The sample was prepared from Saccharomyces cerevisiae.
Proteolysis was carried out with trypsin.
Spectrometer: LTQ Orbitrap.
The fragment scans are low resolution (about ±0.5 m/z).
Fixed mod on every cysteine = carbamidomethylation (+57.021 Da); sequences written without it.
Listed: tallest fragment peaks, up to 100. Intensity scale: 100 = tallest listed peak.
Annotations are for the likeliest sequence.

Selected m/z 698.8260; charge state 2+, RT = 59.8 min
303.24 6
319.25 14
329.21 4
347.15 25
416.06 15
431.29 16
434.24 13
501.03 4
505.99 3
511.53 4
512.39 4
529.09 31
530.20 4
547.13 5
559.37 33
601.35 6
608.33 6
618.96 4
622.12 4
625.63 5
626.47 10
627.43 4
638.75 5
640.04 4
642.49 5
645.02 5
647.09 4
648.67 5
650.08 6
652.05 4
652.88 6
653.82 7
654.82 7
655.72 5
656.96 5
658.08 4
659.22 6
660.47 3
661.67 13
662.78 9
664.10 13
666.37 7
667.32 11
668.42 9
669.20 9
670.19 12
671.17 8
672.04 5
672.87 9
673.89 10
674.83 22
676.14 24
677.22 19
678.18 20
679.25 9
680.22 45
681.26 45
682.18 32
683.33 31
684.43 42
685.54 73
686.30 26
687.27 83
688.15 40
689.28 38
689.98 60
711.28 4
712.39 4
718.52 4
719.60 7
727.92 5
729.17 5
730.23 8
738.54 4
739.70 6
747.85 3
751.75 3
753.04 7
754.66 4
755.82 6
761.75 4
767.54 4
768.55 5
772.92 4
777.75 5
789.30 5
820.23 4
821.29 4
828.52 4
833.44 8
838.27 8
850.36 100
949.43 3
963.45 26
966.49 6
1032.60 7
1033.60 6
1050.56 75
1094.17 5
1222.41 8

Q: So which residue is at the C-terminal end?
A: The residue is arginine (R).

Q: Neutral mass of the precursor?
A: The m/z less the proton mass (1.00728), all multiplied by 2, is 1395.637 Da.

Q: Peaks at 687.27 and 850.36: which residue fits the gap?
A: The difference is 163.09, which corresponds to tyrosine (Y), residue mass 163.06.

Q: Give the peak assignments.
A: 303.24 -> y2, 431.29 -> y3, 559.37 -> y4, 687.27 -> y5, 850.36 -> y6, 963.45 -> y7, 1050.56 -> y8, 347.15 -> b2, 434.24 -> b3, 547.13 -> b4, 838.27 -> b6, 966.49 -> b7, 1222.41 -> b9, 833.44 -> y6-NH3, 1032.60 -> y8-H2O, 329.21 -> b2-H2O, 416.06 -> b3-H2O, 949.43 -> b7-NH3, 319.25 -> a2, 689.98 -> p-H2O²⁺, 688.15 -> y5 13C

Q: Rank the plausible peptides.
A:
* CWSIYQQQQR [0.99]

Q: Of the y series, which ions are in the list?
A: y2, y3, y4, y5, y6, y7 and y8.

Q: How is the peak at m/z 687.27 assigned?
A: m/z 687.27 is identified as y5, representing the last 5 residues (QQQQR), charge 1+.